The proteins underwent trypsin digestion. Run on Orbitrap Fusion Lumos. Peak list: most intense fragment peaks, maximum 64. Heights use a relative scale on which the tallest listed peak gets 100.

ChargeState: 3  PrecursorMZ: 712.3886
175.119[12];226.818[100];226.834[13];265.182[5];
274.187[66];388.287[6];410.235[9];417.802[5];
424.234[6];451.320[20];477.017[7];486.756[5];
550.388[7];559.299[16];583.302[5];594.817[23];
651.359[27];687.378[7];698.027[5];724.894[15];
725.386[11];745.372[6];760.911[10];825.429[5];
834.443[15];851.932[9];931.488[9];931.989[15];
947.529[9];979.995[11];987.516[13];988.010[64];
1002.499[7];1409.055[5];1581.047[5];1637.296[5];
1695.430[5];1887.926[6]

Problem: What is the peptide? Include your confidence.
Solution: (tmtpro)-QREEAAQALFALNDVR
Match probability: 0.99

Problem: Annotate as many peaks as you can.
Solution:
| m/z | ion |
|---|---|
| 175.119 | y1 |
| 274.187 | y2 |
| 687.378 | y6 |
| 834.443 | y7 |
| 947.529 | y8 |
| 424.234 | b4++ |
| 559.299 | b7++ |
| 594.817 | b8++ |
| 651.359 | b9++ |
| 724.894 | b10++ |
| 931.488 | b14++ |
| 486.756 | b6-NH3++ |
| 931.989 | b14++ 13C |

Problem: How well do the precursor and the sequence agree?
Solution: By calculation the m/z is 712.3891, which means an error of -0.7 ppm.

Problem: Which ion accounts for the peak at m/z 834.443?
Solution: m/z 834.443 is labelled y7, which refers to the last 7 residues (FALNDVR), charge 1+.

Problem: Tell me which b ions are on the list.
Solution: b4, b7, b8, b9, b10 and b14.

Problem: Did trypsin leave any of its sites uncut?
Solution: The number of missed sites is 1: after R2.